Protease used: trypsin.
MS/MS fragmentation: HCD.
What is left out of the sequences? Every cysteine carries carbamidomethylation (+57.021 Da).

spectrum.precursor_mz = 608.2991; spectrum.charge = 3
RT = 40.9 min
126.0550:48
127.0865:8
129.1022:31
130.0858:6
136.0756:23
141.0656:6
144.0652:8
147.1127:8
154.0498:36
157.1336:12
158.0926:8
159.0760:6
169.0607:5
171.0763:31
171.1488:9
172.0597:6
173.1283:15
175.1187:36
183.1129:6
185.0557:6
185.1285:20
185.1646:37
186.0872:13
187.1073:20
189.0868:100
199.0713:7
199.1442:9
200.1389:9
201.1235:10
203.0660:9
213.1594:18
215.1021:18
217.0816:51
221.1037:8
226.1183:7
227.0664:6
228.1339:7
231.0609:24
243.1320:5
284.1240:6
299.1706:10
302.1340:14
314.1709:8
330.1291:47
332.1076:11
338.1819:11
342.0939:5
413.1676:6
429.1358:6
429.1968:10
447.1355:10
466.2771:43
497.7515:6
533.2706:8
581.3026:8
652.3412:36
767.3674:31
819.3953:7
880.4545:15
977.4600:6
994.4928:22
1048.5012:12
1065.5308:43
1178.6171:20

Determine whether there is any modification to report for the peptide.
Modifications to report: none.

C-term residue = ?
The residue is arginine (R).

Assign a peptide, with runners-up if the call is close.
SEDDVVIANLDADKYR
Chance of being right: 99%
Also possible: none close

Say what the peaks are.
175.12 (y1), 338.18 (y2), 466.28 (y3), 581.30 (y4), 652.34 (y5), 767.37 (y6), 880.45 (y7), 994.49 (y8), 497.75 (y8++), 1065.53 (y9), 533.27 (y9++), 1178.62 (y10), 217.08 (b2), 332.11 (b3), 447.14 (b4), 158.09 (y1-NH3), 977.46 (y8-NH3), 1048.50 (y9-NH3), 199.07 (b2-H2O), 189.09 (a2), 157.13 (internal IA-CO), 171.15 (internal VV-CO), 185.13 (internal IA), 185.16 (internal VI-CO), 186.09 (internal AN), 187.11 (internal DV-CO), 199.14 (internal VV), 200.14 (internal NL-CO), 203.07 (internal DD-CO), 213.16 (internal VI), 215.10 (internal DV), 228.13 (internal NL), 231.06 (internal DD), 299.17 (internal IAN), 314.17 (internal DVV), 330.13 (internal DDV), 429.20 (internal DDVV), 136.08 (immonium Y)

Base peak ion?
That peak, m/z 189.0868, is a2: the first 2 residues (SE), charge 1+, minus CO.

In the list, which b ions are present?
b2, b3 and b4.

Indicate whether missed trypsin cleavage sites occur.
1 altogether: after K14.

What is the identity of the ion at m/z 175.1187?
The peak at m/z 175.1187 comes from y1, that is, the last residue (R), charge 1+.